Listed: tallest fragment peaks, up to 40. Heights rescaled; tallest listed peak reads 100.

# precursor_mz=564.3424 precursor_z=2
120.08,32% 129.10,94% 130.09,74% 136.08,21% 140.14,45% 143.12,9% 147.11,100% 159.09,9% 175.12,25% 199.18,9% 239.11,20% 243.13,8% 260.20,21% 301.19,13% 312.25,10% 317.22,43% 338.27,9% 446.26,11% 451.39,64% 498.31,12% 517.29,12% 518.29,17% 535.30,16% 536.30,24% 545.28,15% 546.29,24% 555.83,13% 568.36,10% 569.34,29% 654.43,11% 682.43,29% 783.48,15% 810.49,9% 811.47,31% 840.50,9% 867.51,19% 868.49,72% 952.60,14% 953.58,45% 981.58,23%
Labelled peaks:
- 147.11: y1
- 260.20: y2
- 317.22: y3
- 446.26: y4
- 498.31: b4
- 569.34: b5
- 682.43: b6
- 811.47: b7
- 868.49: b8
- 981.58: b9
- 129.10: y1-18
- 130.09: y1-17
- 654.43: a6
- 783.48: a7
- 840.50: a8
- 953.58: a9
- 555.83: precursor-17(2+)
- 243.13: internal LQ(+0.98)
Putative IDs:
1. RVLQ(+0.98)ALEGLK (very likely, 95%)
PTMs: deamidation on Q4 | Calculated mass: 1126.6710 Da | Mass error: -0.7 ppm | Intensity explained: 60% | Backbone bonds with an ion: 6 of 9 | Taxon: Homo sapiens | Observed mass: 1126.670 Da | Order taken from the database: R1-Q4

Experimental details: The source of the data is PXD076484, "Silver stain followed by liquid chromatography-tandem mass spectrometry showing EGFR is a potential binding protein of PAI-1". Sample from Homo sapiens. Recorded for this sample: strain: Panc-1; material: pancreatic ductal adenocarcinoma cells; treatment: pull-down with bait Flag-PAI-1; extract: anti-Flag immunoprecipitate. The enzyme used for digestion was trypsin. Instrument and fragmentation method: Q Exactive Plus, HCD.